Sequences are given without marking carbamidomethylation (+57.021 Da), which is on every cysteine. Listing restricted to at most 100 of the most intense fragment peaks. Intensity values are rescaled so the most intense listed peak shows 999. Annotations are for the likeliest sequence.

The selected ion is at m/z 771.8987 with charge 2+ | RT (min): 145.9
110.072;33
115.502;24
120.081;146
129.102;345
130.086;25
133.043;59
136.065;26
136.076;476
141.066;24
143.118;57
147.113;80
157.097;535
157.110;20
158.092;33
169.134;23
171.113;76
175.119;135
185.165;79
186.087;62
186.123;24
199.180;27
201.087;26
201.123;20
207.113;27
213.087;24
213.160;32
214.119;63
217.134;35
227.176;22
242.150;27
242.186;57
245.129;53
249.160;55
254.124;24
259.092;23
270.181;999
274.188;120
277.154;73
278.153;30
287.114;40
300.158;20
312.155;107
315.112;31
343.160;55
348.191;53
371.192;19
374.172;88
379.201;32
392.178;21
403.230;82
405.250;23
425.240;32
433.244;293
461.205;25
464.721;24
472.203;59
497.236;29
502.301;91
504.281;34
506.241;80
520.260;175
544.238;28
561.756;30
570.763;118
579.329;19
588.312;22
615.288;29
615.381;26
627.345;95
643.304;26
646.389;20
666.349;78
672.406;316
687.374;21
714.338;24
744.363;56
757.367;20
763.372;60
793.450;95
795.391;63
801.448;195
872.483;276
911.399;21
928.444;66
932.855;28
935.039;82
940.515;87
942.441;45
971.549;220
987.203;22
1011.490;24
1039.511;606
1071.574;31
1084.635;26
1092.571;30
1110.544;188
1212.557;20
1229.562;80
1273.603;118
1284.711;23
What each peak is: 270.181 b(2); 1039.511 y(9); 157.097 b(1); 136.076 imm. Y; 129.102 a(1); 433.244 b(3); 1110.544 y(10); 520.260 y(9)^2; 120.081 imm. F; 1273.603 y(11); 374.172 int(PFE); 147.113 y(1); 666.349 y(6); 277.154 int(LY); 795.391 y(7); 242.186 a(2); 249.160 int(LY-28); 245.129 int(PF); 348.191 int(LYA); 217.134 int(PF-28); 504.281 b(4); 379.201 y(3); 278.153 y(2); 130.086 y(1)-17; 461.205 int(PFES); 405.250 a(3); 201.123 int(TV)
Peptide call: [Carbamyl]-LLYAPFESTVTMK
Conf.: 90%
Mods: carbamylation on the N-terminus | Elemental formula: C71H111N15O21S | Share of listed intensity explained: 54% | Bonds covered: 9 of 12

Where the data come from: Sample from Nematostella vectensis. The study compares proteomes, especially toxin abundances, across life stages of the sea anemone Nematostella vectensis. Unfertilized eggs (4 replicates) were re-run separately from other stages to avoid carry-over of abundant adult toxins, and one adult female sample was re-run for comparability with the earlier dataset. Digested with trypsin. Instrument: Q Exactive, HCD.